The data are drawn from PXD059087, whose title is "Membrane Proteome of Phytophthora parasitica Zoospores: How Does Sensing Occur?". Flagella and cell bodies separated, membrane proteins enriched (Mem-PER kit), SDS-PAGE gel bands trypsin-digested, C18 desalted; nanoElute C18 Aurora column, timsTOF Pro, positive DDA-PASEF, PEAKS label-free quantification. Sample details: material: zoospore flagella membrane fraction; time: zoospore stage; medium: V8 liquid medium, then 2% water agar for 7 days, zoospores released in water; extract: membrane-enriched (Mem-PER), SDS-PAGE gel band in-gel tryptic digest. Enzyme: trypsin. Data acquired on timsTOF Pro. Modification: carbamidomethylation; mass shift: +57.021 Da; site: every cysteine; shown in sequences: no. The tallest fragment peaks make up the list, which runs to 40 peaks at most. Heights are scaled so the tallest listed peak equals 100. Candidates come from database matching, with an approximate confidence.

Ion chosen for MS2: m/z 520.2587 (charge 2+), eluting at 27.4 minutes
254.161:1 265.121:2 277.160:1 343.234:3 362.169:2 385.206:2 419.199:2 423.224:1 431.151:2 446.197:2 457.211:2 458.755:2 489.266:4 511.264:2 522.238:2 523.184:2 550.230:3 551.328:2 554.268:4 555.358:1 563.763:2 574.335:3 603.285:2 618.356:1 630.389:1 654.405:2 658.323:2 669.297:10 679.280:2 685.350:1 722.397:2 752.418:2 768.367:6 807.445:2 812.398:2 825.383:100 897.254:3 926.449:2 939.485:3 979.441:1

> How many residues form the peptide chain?
9 amino acid residues.

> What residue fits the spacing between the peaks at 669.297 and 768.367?
Peak-to-peak difference 99.070; matches valine (V), residue mass 99.068.

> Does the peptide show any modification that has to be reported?
No, there is none to report.

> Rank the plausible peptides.
1. TIGVDFMEK (confidence 90%)

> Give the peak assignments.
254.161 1 ?
265.121 2 ?
277.160 1 ?
343.234 3 ?
362.169 2 internal-VDF
385.206 2 internal-IGVD
419.199 2 ?
423.224 1 ?
431.151 2 ?
446.197 2 ?
457.211 2 ?
458.755 2 ?
489.266 4 ?
511.264 2 precursor-H2O²⁺
522.238 2 ?
523.184 2 internal-DFME
550.230 3 ?
551.328 2 ?
554.268 4 y(4)
555.358 1 ?
563.763 2 ?
574.335 3 ?
603.285 2 ?
618.356 1 ?
630.389 1 ?
654.405 2 ?
658.323 2 ?
669.297 10 y(5)
679.280 2 ?
685.350 1 ?
722.397 2 ?
752.418 2 ?
768.367 6 y(6)
807.445 2 ?
812.398 2 ?
825.383 100 y(7)
897.254 3 ?
926.449 2 ?
939.485 3 ?
979.441 1 ?

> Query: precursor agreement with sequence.
We calculate m/z 520.2601, so the error is -2.6 ppm.